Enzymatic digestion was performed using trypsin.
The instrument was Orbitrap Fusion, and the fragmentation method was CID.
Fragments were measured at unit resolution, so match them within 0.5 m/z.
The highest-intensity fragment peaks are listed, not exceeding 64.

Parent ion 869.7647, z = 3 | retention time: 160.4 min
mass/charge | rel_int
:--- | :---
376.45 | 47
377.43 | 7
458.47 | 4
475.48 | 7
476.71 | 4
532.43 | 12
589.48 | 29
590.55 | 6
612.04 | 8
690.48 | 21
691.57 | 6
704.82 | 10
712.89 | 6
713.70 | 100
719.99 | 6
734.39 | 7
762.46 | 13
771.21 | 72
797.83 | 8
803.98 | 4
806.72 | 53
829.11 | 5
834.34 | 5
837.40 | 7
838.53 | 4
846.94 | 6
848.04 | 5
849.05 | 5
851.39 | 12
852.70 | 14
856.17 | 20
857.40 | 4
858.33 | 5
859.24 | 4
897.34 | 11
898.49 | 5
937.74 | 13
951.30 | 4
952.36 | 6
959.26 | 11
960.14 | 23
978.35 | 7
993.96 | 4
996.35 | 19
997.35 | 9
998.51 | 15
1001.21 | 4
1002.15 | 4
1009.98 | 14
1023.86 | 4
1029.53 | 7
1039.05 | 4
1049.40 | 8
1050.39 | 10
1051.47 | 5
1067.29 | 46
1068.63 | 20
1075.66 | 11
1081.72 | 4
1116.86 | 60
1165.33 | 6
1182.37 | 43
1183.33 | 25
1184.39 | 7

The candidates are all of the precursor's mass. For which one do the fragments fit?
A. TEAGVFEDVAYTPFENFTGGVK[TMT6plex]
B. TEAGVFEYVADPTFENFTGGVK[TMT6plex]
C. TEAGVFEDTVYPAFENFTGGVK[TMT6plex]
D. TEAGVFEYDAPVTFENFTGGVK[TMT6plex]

Option B. Per candidate, the matched b and y ions number 16 for A, 21 for B, 16 for C and 16 for D.

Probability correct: 99%
Peak assignments: 376.45 is y1 | 475.48 is y2 | 532.43 is y3 | 589.48 is y4 | 690.48 is y5 | 837.40 is y6 | 713.70 is y11 2+ | 771.21 is y12 2+ | 806.72 is y13 2+ | 856.17 is y14 2+ | 937.74 is y15 2+ | 1002.15 is y16 2+ | 1075.66 is y17 2+ | 734.39 is b7 | 897.34 is b8 | 996.35 is b9 | 1182.37 is b11 | 829.11 is b15 2+ | 959.26 is b17 2+ | 1009.98 is b18 2+ | 1116.86 is b21 2+ | 1049.40 is b10-H2O | 1067.29 is b20 2+ or b10 | 377.43 is y1 iso1 | 590.55 is y4 iso1 | 691.57 is y5 iso1 | 838.53 is y6 iso1 | 898.49 is b8 iso1 | 997.35 is b9 iso1 | 1183.33 is b11 iso1